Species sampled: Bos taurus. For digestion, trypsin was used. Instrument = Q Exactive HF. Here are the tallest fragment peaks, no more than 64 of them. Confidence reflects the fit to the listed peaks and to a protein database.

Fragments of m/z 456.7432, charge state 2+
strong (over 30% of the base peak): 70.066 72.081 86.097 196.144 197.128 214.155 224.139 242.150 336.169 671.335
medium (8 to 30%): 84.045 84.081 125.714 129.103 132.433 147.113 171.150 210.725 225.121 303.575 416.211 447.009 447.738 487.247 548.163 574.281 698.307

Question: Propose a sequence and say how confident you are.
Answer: QLPSAGPDK 99%

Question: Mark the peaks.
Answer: 214.16 (a2), 671.34 (y7), 336.17 (y7++), 70.07 (Imm-P), 86.10 (Imm-L/I), 224.14 (b2-H2O), 242.15 (b2), 129.10 (y1-H2O), 487.25 (y5), 574.28 (y6), 416.21 (y4), 84.08 (Imm-K-NH3), 447.74 (parent-H2O++), 147.11 (y1), 225.12 (b2-NH3), 84.05 (Imm-Q-NH3)